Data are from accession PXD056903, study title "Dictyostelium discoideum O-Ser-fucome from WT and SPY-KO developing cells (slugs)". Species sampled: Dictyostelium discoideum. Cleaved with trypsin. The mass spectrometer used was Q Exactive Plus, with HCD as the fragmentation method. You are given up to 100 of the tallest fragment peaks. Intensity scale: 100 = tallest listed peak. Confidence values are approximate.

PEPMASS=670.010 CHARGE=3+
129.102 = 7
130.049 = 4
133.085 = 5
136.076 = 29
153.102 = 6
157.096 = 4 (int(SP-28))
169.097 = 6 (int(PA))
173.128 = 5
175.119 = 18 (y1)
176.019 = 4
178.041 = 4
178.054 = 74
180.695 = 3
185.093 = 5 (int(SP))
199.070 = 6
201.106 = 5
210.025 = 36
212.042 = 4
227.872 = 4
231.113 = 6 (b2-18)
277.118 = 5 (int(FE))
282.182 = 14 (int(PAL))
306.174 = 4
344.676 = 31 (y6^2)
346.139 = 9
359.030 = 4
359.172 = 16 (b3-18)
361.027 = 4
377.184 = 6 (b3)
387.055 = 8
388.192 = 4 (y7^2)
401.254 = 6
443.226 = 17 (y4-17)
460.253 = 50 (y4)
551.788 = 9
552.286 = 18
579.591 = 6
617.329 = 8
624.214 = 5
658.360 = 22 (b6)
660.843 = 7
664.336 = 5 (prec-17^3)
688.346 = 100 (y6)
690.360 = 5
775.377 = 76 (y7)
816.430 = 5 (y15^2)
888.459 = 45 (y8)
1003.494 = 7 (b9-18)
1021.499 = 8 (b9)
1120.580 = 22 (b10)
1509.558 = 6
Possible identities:
1. FTQPALFESVLSPMPSTR, probable
Modified residues: none; Theoretical neutral mass: 2007.0135 Da; Intensity explained: 61%